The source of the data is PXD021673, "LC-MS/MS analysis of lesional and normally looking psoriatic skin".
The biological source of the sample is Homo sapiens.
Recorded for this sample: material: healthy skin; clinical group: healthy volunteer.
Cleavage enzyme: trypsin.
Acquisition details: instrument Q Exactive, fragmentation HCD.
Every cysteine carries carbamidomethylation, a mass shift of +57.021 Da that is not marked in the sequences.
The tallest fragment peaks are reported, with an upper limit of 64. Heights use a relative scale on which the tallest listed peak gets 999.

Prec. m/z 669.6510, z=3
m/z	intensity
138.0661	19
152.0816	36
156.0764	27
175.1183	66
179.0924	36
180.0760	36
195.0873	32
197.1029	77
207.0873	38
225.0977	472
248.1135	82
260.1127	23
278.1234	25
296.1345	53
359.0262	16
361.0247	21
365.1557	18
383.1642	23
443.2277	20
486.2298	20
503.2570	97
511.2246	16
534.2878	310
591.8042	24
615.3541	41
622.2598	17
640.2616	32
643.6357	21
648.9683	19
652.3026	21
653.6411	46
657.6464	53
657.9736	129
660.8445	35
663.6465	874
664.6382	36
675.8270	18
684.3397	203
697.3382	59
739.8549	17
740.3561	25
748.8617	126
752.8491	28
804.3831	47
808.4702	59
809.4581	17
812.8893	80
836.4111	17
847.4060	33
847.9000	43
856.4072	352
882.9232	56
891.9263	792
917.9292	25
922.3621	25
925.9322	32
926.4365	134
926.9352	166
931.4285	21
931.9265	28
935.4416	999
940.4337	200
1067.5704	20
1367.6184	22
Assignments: {"y1": 175.1183, "y5": 503.2570, "y7": 697.3382, "y10": 1067.5704, "y10++": 534.2878, "y11++": 591.8042, "y13++": 684.3397, "y14++": 748.8617, "y15++": 812.8893, "y16++": 856.4072, "y17++": 891.9263, "y18++": 935.4416, "b2": 225.0977, "b3": 296.1345, "b4": 383.1642, "b5": 511.2246, "b6": 640.2616, "b13": 1367.6184, "b14++": 752.8491, "y5-NH3": 486.2298, "y8-NH3": 836.4111, "y13-NH3++": 675.8270, "y14-H2O++": 739.8549, "y14-NH3++": 740.3561, "y15-NH3++": 804.3831, "y16-H2O++": 847.4060, "y16-NH3++": 847.9000, "y17-H2O++": 882.9232, "y18-H2O++": 926.4365, "y18-NH3++": 926.9352, "b2-H2O": 207.0873, "b3-H2O": 278.1234, "b4-H2O": 365.1557, "b6-H2O": 622.2598, "b9-H2O": 922.3621, "a2": 197.1029, "precursor-H2O+++": 663.6465, "int. GH": 195.0873}
Rank 1: HSASQEGQDTIRGHPGSSR
Posterior probability: 99%
Modified residues: none
Molecular formula: C79H127N31O31
Monoisotopic mass: 2005.9314 Da
Explained intensity: 83%
Bonds covered: 12 of 18
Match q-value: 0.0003
Protein's organism: Homo sapiens
Precursor neutral mass: 2005.931 Da